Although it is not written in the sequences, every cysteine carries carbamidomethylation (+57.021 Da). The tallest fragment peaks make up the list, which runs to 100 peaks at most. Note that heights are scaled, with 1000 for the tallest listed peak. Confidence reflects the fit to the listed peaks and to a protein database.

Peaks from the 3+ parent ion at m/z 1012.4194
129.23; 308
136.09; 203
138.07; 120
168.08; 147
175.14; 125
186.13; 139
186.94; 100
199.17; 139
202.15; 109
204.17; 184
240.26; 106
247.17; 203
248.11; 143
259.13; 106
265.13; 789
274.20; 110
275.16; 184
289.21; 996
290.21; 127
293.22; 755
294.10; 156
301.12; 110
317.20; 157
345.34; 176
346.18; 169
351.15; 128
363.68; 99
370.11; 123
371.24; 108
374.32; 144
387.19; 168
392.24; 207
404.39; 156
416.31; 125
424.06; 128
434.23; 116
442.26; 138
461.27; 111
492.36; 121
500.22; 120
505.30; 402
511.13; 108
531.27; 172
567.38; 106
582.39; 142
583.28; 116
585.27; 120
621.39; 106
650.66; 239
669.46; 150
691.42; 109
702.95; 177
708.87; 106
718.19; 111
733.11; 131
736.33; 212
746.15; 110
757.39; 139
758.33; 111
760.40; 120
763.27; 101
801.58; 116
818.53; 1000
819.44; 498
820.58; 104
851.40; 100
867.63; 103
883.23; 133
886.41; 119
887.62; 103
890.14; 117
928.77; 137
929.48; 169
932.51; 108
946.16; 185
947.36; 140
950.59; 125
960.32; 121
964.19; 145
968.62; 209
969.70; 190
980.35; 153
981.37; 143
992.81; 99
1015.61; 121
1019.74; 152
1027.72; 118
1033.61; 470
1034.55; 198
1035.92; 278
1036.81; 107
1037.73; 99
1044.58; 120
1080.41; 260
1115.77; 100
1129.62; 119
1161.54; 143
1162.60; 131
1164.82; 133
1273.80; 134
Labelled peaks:
* 818.53 = y8
* 289.21 = y3
* 265.13 = a2
* 293.22 = b2
* 819.44 = y8 iso1
* 1033.61 = y10
* 505.30 = y5
* 392.24 = b3
* 136.09 = immonium Y
* 1034.55 = y10 iso1
* 946.16 = y17^2
* 275.16 = b2-H2O
* 387.19 = y4-NH3
* 404.39 = y4
* 1161.54 = y11
* 1273.80 = y24-H3PO4^2
* 1164.82 = y21^2
* 1162.60 = y11 iso1
* 175.14 = y1
* 461.27 = b4-H2O
Plausible peptides:
- EYVSNDAAQS[Phospho]DDEEKLQSQPTDTDGGR - 0.90
- EYVSNDAAQSDDEEKLQS[Phospho]QPTDTDGGR - 0.10
These differ only in where the modification sits.
Modified residues: phosphorylation on S10
Chemical formula: C118H184N35O57P
Precursor mass error: +1.7 ppm
Share of listed intensity explained: 39%
Backbone bonds with an ion: 11 of 26
Organism: Homo sapiens
Observed mass: 3034.236 Da
Order not fixed by the main ion series: E1-Y2, S4-D6, A7-S10, D11-L16, S18-Q19, P20-D22

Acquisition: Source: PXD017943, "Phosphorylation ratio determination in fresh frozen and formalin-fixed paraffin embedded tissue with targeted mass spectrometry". The sample analysed here came from Homo sapiens. Recorded for this sample: material: fresh frozen brain tissue; clinical group: normal brain. The mass spectrometer was Orbitrap Fusion Lumos. The fragment scans are low resolution (about ±0.5 m/z).